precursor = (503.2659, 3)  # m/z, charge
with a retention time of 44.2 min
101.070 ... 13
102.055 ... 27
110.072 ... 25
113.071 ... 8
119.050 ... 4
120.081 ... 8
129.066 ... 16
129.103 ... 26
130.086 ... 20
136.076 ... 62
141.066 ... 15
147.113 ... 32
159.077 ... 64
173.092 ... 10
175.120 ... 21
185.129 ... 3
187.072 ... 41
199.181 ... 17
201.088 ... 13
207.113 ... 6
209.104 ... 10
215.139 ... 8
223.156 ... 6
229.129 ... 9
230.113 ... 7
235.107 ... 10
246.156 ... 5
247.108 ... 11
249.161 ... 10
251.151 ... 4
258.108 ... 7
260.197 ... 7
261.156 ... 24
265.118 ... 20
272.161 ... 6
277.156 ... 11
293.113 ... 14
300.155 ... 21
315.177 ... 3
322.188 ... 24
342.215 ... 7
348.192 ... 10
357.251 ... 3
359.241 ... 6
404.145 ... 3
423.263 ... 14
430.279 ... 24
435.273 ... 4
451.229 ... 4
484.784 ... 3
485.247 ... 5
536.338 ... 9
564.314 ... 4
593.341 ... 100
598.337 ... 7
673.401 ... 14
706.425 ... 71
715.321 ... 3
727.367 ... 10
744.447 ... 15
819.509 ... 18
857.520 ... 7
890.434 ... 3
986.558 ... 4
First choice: TGAEYEIAHIYIK
How sure: very strong, 99%
Modified residues: none
Precursor error: +2.7 ppm
Share of listed intensity explained: 40%
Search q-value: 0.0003
Protein: Lipoprotein (TPE_2505, S5ZQP3)
Explained peaks: 102.055: E immonium | 110.072: H immonium | 129.103: y1-H2O | 130.086: y1-NH3 | 136.076: Y immonium | 141.066: b2-H2O | 147.113: y1 | 159.077: b2 | 230.113: b3 | 258.108: internal-GAE | 260.197: y2 | 322.188: internal-IAH | 423.263: y3 | 435.273: internal-IAHI | 451.229: internal-EIAH | 484.784: y8-H2O²⁺ | 485.247: internal-AHIY | 536.338: y4 | 673.401: y5 | 744.447: y6 | 857.520: y7 | 986.558: y8
Looks chimeric with: GEIIYALAR, charge 2, m/z 503.29; its peaks: 175.120: y1 | 187.072: b2 | 246.156: y2 | 300.155: b3 | 359.241: y3 | 430.279: y4 | 593.341: y5 | 706.425: y6 | 819.509: y7

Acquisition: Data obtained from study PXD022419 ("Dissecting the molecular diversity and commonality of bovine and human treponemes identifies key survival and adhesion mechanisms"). The protein sample was treated with trypsin for digestion. MS instrument: Q Exactive.